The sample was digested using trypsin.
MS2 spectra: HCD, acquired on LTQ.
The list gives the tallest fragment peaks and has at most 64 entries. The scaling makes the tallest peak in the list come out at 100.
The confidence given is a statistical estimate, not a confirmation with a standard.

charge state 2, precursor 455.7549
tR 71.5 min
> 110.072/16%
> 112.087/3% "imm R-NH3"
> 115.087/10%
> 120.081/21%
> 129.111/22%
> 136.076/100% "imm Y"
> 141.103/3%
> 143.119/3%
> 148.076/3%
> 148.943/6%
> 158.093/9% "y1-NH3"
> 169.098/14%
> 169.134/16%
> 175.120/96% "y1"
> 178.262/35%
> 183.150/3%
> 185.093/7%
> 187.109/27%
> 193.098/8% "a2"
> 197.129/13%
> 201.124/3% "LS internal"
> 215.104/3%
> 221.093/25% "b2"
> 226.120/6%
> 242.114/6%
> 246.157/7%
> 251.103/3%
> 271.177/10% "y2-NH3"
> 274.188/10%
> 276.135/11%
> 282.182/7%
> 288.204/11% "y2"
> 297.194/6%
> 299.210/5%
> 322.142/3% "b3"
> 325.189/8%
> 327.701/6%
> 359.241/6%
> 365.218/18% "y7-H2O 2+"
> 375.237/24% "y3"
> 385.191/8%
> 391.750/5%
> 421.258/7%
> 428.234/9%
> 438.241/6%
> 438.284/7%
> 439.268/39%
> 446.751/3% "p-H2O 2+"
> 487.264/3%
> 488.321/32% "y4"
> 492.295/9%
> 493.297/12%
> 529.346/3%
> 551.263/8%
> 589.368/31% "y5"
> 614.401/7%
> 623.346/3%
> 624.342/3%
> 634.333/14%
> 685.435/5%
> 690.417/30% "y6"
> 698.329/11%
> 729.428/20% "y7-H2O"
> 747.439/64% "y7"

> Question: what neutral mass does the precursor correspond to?
909.495 Da, where the mass equals 2 times (m/z − 1.00728).

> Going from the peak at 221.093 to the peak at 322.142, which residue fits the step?
The separation is 101.049, consistent with threonine (T) at residue mass 101.048.

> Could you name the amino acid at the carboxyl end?
R, that is, arginine.

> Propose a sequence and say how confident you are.
1. YGTTLSLR (99%)